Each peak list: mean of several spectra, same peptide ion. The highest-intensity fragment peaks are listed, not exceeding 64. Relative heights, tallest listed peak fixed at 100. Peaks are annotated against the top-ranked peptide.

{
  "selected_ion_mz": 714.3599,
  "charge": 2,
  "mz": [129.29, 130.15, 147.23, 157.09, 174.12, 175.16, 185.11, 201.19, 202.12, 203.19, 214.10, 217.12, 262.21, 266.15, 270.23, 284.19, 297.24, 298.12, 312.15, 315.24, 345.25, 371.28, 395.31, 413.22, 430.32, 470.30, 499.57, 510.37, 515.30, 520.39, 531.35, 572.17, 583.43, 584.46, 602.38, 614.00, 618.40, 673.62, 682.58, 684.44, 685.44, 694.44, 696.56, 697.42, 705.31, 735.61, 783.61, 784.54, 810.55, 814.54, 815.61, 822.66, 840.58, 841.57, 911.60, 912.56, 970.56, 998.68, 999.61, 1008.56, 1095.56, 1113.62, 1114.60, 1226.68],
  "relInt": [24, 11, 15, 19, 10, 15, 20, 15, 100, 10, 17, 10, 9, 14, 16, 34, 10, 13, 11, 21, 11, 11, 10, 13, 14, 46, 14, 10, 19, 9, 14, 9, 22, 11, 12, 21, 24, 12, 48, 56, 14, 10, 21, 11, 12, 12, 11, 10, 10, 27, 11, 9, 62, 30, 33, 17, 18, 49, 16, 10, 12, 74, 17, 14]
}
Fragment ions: y(1)+ +K 147.23, y(2)+ +H 284.19, y(4)+ +GE 470.30, y(5)+ +L 583.43, y(6)+ +T 684.44, y(7)+ +V 783.61, y(8)+ +G 840.58, y(9)+ +A 911.60, y(10)+ +S 998.68, y(11)+ +D 1113.62, y(12)+ +L 1226.68, y(12)++ 614.00, b(2)+ +SN 202.12, b(3)+ +L 315.24, b(4)+ +D 430.32, y(2)-H2O+ 266.15, y(3)-H2O+ 395.31, y(11)-H2O+ 1095.56, b(2)-NH3+ 185.11, b(3)-H2O+ 297.24, b(3)-NH3+ 298.12, a(2)+ 174.12, b(4)-NH3+ or y(3)+ 413.22, precursor-H2O++ 705.31, y(5)+ isotope 584.46, y(6)+ isotope 685.44, y(8)+ isotope 841.57, y(9)+ isotope 912.56, y(10)+ isotope 999.61, y(11)+ isotope 1114.60
Match: SNLDSAGVTLGEHK
Assignment confidence: 99%
Also possible: none
PTMs: none
Formula: C59H98N18O23
Share of listed intensity explained: 61%
Cleavages seen: 11 of 13

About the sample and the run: The material is from Zea mays. Method used for fragmentation: HCD. Expect fragment mass errors of up to 0.5 m/z.